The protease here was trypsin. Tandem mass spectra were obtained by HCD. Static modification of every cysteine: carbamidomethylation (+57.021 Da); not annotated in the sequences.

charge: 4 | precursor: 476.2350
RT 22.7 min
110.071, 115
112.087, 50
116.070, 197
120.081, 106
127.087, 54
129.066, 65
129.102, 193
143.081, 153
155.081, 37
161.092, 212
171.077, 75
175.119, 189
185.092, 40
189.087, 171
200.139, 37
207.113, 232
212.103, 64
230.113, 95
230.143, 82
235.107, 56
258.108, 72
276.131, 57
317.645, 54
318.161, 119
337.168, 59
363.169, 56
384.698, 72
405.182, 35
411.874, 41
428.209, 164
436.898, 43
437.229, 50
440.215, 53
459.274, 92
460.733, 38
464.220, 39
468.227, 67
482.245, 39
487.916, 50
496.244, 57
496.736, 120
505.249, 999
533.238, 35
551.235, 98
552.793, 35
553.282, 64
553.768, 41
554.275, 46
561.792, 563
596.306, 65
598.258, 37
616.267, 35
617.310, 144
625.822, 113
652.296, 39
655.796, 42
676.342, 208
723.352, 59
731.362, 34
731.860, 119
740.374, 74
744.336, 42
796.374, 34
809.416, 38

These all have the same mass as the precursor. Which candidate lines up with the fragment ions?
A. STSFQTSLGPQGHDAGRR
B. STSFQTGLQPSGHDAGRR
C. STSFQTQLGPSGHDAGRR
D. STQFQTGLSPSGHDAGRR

The answer is C. How many b and y ions match? 10 for A, 12 for B, 14 for C and 8 for D.

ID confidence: very high, 99%
Fragment ions:
175.119  y1
459.274  y4
230.143  y4²⁺
384.698  y7²⁺
428.209  y8²⁺
318.161  y9³⁺
505.249  y10²⁺
337.168  y10³⁺
561.792  y11²⁺
625.822  y12²⁺
676.342  y13²⁺
740.374  y14²⁺
189.087  b2
652.296  b6
468.227  y9-NH3²⁺
496.244  y10-H2O²⁺
496.736  y10-NH3²⁺
552.793  y11-H2O²⁺
553.282  y11-NH3²⁺
617.310  y12-NH3²⁺
731.362  y14-H2O²⁺
731.860  y14-NH3²⁺
171.077  b2-H2O
258.108  b3-H2O
405.182  b4-H2O
533.238  b5-H2O
161.092  a2
127.087  internal GP-CO
129.066  internal AG
155.081  internal GP
185.092  internal PS
207.113  internal SF-CO
212.103  internal QT-H2O
230.113  internal QT
235.107  internal SF
276.131  internal FQ
363.169  internal SFQ
110.071  imm(H)
112.087  imm(R-NH3)
120.081  imm(F)